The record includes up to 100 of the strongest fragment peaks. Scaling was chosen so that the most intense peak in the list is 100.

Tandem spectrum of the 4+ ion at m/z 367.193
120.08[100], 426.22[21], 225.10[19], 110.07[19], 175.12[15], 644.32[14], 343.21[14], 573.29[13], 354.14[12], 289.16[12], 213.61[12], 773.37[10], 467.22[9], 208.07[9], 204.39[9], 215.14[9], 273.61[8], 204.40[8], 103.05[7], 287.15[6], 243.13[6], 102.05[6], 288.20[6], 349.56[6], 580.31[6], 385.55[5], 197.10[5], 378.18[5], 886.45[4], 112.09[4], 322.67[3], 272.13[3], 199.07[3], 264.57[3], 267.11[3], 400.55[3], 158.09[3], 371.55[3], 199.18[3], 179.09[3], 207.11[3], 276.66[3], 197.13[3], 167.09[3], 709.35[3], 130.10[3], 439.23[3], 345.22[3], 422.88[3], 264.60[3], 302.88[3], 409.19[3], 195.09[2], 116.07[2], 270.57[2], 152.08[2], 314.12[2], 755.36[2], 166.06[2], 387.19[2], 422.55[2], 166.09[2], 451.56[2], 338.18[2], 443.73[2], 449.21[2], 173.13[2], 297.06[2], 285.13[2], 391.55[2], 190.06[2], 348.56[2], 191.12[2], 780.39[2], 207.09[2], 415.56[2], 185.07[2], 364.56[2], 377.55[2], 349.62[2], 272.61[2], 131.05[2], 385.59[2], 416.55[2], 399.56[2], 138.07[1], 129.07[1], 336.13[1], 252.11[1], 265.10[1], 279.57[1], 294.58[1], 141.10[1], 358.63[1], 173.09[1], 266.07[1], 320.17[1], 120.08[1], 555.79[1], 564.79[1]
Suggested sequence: LSHELLEAFHNR
Confidence in the match: 99%
Monoisotopic mass: 1464.7474 Da; Matched intensity: 67%; Cleavages seen: 11 of 11; Protein match: Small ribosomal subunit protein uS7m (Mrps7, Q80X85); Order taken from the database: none
Peak assignments: 175.12 [y1], 289.16 [y2], 426.22 [y3], 213.61 [y3 2+], 573.29 [y4], 287.15 [y4 2+], 644.32 [y5], 322.67 [y5 2+], 773.37 [y6], 387.19 [y6 2+], 886.45 [y7], 443.73 [y7 2+], 564.79 [y9 2+], 422.55 [y10 3+], 451.56 [y11 3+], 338.18 [b3], 467.22 [b4], 580.31 [b5], 158.09 [y1-NH3], 272.13 [y2-NH3], 409.19 [y3-NH3], 755.36 [y6-H2O], 378.18 [y6-H2O 2+], 555.79 [y9-H2O 2+], 320.17 [b3-H2O], 449.21 [b4-H2O], 173.13 [a2], 439.23 [a4], 197.10 [internal-SH-CO], 207.09 [internal-SH-H2O], 215.14 [internal-EL-CO], 225.10 [internal-SH], 243.13 [internal-EL], 252.11 [internal-HN], 267.11 [internal-HE], 285.13 [internal-FH], 336.13 [internal-SHE-H2O], 354.14 [internal-SHE], 102.05 [imm(E)], 110.07 [imm(H)], 112.09 [imm(R-NH3)], 120.08 [imm(F)], 422.88 [y10 3+ isotope]

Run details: The specimen is from Mus musculus. Experimental condition: genotype: wild type; treatment: anti-MCCA antibody pull-down. Peptides were generated by digestion with trypsin. The measurements used Q Exactive as the mass spectrometer and HCD for fragmentation.